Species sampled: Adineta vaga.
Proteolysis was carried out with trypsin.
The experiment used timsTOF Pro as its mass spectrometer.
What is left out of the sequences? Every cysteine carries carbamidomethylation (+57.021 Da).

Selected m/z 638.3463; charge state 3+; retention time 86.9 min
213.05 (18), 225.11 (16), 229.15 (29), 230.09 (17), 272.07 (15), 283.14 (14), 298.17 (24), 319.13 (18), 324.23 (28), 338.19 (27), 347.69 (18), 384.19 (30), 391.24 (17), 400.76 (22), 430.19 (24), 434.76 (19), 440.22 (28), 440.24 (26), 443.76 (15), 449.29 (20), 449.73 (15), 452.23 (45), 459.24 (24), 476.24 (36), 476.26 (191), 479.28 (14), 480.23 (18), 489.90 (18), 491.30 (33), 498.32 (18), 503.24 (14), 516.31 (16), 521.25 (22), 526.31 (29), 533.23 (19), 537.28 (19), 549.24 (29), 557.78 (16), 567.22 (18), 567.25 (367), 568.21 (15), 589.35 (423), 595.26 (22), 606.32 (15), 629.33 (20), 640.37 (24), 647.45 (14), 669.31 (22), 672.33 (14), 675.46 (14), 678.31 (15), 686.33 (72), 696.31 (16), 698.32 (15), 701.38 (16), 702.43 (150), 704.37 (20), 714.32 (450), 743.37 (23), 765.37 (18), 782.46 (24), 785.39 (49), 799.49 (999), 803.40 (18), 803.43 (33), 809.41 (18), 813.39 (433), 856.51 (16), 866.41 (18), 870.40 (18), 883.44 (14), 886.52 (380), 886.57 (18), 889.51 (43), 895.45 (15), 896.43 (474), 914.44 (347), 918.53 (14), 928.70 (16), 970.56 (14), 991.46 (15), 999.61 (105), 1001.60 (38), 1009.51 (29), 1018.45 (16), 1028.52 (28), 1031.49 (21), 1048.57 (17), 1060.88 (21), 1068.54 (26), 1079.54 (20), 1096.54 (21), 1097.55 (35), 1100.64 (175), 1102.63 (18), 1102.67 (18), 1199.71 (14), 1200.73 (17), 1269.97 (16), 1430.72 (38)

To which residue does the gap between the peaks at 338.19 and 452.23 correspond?
The gap equals 114.04 and corresponds to asparagine (N), which has a residue mass of 114.04.

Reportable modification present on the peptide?
No, there is none to report.

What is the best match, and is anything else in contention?
* HSLNDFVTLSPIIMAVR 99%

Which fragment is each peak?
int(PII) at 324.23, b3 at 338.19, int(SLND) at 430.19, y8-H2O++ at 434.76, y8++ at 443.76, b4 at 452.23, y4-NH3 at 459.24, y4 at 476.26, y9-H2O++ at 491.30, int(PIIMA) at 526.31, b5-H2O at 549.24, b10++ at 557.78, b5 at 567.25, y5 at 589.35, a6 at 686.33, b6-H2O at 696.31, y6 at 702.43, b6 at 714.32, y7-NH3 at 782.46, a7 at 785.39, y7 at 799.49, b7 at 813.39, y8 at 886.52, b8-H2O at 896.43, b8 at 914.44, y9 at 999.61, b9-H2O at 1009.51, b10-H2O at 1096.54, y10 at 1100.64, y11 at 1199.71

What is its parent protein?
Inversin (EDS130_LOCUS22580, A0A814SX91, Adineta ricciae), residues 99 to 115; number of other genes with the same peptide: 1.

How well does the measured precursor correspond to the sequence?
Error -3.6 ppm vs. calculated m/z 638.3486.